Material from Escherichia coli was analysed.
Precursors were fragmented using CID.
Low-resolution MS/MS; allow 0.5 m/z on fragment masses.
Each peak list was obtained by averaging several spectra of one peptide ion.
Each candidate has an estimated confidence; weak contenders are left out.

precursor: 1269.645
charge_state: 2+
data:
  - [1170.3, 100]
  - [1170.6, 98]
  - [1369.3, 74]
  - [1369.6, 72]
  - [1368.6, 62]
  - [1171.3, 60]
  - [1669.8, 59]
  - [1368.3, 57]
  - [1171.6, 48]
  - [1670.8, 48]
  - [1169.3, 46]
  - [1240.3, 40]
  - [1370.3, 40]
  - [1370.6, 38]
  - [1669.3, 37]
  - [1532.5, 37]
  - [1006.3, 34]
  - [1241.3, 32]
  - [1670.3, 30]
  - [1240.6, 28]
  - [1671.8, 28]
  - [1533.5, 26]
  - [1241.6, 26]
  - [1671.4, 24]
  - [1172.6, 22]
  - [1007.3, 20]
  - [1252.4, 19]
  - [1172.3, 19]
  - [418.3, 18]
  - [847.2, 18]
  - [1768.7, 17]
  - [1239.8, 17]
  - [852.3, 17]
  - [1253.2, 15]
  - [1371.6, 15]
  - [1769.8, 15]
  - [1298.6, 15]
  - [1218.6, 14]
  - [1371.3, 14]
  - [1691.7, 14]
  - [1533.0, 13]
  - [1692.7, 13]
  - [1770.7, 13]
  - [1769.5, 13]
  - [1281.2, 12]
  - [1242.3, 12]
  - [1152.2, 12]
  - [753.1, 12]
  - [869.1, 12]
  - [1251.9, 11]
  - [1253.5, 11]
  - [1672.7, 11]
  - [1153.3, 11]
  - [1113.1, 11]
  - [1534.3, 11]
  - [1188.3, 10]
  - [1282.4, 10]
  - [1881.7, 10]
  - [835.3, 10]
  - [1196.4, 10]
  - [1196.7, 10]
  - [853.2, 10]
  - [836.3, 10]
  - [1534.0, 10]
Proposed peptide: ANENVELVHYAQPLLNEADSLAK (90%)
Modifications: none | Calculated mass: 2537.2762 Da | Share of listed intensity explained: 39% | Protein: Fe(2+) transporter FeoB (feoB, P33650) | Location: 168-190 | Organism: Escherichia coli | Stretches of unproven order: A1-E6, P13-L15, N16-D19, S20-A22
Assignments:
| m/z | ion |
|---|---|
| 418.3 | y(4)+ |
| 753.1 | b(7)-NH3+ |
| 835.3 | y(15)++ |
| 847.2 | y(8)+ |
| 852.3 | b(8)-NH3+ |
| 853.2 | b(8)-NH3+ M+1 |
| 869.1 | b(8)+ |
| 1006.3 | b(9)+ |
| 1007.3 | b(9)+ M+1 |
| 1169.3 | b(10)+ |
| 1170.3 | y(11)+ |
| 1196.4 | b(22)++ |
| 1240.3 | b(11)+ |
| 1298.6 | y(12)+ |
| 1368.6 | b(12)+ |
| 1369.3 | y(13)+ |
| 1532.5 | y(14)+ |
| 1669.8 | y(15)+ |
| 1691.7 | b(15)+ |
| 1692.7 | b(15)+ M+1 |
| 1768.7 | y(16)+ |
| 1769.5 | y(16)+ M+1 |
| 1881.7 | y(17)+ |